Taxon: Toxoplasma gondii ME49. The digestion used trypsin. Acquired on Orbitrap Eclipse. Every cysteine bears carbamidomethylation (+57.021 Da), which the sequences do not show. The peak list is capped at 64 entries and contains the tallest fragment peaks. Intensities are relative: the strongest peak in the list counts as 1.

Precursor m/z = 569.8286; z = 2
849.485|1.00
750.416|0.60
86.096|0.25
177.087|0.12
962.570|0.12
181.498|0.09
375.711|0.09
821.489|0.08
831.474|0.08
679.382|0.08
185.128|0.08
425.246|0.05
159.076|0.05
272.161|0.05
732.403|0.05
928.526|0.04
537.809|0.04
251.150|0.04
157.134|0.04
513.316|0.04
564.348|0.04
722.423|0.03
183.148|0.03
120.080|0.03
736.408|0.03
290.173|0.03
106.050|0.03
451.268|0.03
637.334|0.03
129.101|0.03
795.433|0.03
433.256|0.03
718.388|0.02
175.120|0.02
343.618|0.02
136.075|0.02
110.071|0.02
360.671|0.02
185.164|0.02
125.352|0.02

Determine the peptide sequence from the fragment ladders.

A precursor at m/z 569.8286 with charge 2+ means a neutral mass of 1137.643 Da.

Stepping through the y ions from the C-terminus, beginning from water plus a proton (19.018):
y1 106.050: +87.032 = S
y2 177.087: +71.037 = A
y3 290.173: +113.086 = L/I
Remaining mass between the last y ion and MH+: 848.48 = a gap (residues unknown)

b series, reading in from the N-terminus, initial value a proton (1.007):
b2 251.150: +250.143 = a gap that fits H + L/I (order open)
b4 451.268: +200.118 = a gap that fits L/I + S, or T + V (order open)
b5 564.348: +113.080 = L/I
b6 679.382: +115.034 = D
b7 750.416: +71.034 = A
b8 849.485: +99.069 = V
b9 962.570: +113.085 = L/I
Mass difference, last b ion to MH+ minus H2O: 158.07 = a gap that fits A + S, or G + T (order open)

The steps fix [gap 250.143][gap 200.118]LDAVLAS, where a mass stands for residues that they leave open. Any L could be I.

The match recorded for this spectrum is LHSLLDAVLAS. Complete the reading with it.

LH weighs 250.143, for the gap of 250.143.
SL weighs 200.116, for the gap of 200.118.
Whole peptide: calculated 1137.639 Da, measured 1137.643.

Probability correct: 0.99
Explained peaks: b8 849.49, b7 750.42, Imm-L/I 86.10, y2 177.09, b9 962.57, b7^2 375.71, a8 821.49, b8-H2O 831.47, b6 679.38, int LA 185.13, b8^2 425.25, y2-H2O 159.08, y3-H2O 272.16, b7-H2O 732.40, b2 251.15, int LA-CO 157.13, b5 564.35, a7 722.42, y3 290.17, y1 106.05, b4 451.27, b4-H2O 433.26, Imm-H 110.07